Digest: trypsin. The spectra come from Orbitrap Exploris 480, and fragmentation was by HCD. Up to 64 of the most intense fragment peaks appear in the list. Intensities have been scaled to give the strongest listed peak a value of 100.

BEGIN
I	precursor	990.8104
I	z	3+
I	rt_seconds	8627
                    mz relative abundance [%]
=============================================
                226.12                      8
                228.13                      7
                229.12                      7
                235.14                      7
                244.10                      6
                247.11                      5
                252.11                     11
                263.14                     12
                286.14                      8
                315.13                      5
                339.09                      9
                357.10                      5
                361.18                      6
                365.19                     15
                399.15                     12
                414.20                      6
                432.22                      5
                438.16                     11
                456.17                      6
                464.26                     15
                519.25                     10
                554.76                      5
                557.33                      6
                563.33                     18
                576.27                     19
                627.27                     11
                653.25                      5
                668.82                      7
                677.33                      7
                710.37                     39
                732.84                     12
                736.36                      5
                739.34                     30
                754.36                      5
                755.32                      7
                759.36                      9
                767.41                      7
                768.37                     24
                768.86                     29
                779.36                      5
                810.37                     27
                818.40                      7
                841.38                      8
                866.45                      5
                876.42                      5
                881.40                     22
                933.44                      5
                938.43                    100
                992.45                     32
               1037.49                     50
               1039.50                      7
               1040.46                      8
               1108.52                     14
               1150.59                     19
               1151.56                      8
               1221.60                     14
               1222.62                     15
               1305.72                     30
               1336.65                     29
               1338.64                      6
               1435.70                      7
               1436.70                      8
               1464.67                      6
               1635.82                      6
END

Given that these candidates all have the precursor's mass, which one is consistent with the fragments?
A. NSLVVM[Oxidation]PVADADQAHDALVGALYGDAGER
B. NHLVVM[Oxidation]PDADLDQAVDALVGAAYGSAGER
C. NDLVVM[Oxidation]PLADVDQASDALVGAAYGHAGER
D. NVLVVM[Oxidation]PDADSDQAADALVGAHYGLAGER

Answer: B

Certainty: very strong
Assigned peaks: y3 = 361.18, y4 = 432.22, y5 = 519.25, y6 = 576.27, y7 = 739.34, y8 = 810.37, y9 = 881.40, y10 = 938.43, y11 = 1037.49, y12 = 1150.59, y14 = 1336.65, y15 = 1435.70, b2 = 252.11, b3 = 365.19, b4 = 464.26, b5 = 563.33, b6 = 710.37, b10 = 1108.52, b10 2+ = 554.76, b11 = 1221.60, b12 2+ = 668.82, b13 = 1464.67, b13 2+ = 732.84, b14 2+ = 768.37, b14-H2O 2+ = 759.36, internal-VGA = 228.13, internal-DL = 229.12, internal-VM[Oxidation] = 247.11, internal-AVD = 286.14, internal-DQA = 315.13, internal-PDAD = 399.15, internal-DQAV = 414.20, internal-PDADLD = 627.27, y15 isotope = 1436.70